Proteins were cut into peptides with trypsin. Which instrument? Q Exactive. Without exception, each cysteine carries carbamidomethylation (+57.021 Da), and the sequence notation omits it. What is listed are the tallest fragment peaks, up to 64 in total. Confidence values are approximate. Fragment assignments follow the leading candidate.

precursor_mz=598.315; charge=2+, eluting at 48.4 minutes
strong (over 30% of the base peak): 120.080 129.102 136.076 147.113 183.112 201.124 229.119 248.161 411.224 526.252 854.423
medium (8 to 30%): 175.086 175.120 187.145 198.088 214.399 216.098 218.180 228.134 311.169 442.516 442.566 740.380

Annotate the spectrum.
147.113 [y1 +K] | 248.161 [y2 +T] | 411.224 [y3 +Y] | 526.252 [y4 +D] | 740.380 [y6 +TI] | 854.423 [y7 +N] | 229.119 [b2 +LD] | 129.102 [y1-H2O] | 311.169 [y5-H2O²⁺] | 201.124 [a2] | 198.088 [internal-NT-H2O] | 216.098 [internal-NT] | 228.134 [internal-IN] | 136.076 [immonium Y]

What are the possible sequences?
LDINTIDYTK
Est. probability: 99%

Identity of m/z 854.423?
The peak at m/z 854.423 is assigned to y7, which represents the last 7 residues (NTIDYTK), charge 1+.